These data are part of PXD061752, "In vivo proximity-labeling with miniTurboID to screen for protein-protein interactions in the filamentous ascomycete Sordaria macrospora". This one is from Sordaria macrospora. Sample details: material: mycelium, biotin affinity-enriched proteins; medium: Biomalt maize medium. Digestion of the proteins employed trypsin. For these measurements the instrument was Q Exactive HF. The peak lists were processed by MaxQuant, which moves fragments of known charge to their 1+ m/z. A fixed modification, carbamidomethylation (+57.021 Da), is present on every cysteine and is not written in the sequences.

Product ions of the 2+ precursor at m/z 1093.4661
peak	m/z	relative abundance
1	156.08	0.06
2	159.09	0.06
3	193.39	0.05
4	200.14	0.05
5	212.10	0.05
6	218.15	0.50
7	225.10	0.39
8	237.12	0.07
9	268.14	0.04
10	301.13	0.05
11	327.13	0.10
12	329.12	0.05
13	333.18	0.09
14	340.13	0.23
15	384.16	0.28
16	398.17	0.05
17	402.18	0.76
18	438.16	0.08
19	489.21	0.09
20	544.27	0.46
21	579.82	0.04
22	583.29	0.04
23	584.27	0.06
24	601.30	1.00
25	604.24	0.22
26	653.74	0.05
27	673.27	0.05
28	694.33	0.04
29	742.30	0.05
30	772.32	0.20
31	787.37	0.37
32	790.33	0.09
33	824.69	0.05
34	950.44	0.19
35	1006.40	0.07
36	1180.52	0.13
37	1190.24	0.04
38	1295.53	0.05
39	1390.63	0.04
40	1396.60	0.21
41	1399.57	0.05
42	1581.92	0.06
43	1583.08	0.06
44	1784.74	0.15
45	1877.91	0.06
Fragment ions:
mz,ion
218.15,y2 +AK
333.18,y3 +D
544.27,y5 +PN
601.30,y6 +G
787.37,y7 +W
950.44,y8 +Y
1180.52,y10 +TE
1295.53,y11 +D
1396.60,y12 +T
1784.74,y16
402.18,b3 +TYH
489.21,b4 +S
604.24,b5 +D
790.33,b7 +SV
1006.40,b9 +TD
1399.57,b12 +TEY
583.29,y6-H2O
584.27,y6-NH3
673.27,b6-H2O
772.32,b7-H2O
237.12,a2
212.10,int(PN)
225.10,int(HS)
301.13,int(YH)
327.13,int(PND)
398.17,int(PNDA)
159.09,imm W
Putative IDs:
1. TYHSDSVTDTEYWGPNDAK [0.99]
Modifications: none
Molecular formula: C95H132N24O36
Theoretical neutral mass: 2184.9236 Da
Backbone bonds with an ion: 12 of 18
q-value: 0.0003
Observed mass: 2184.918 Da
Residues the ladder does not order: T1-H3, S6-V7, T10-E11, P15-N16, A18-K19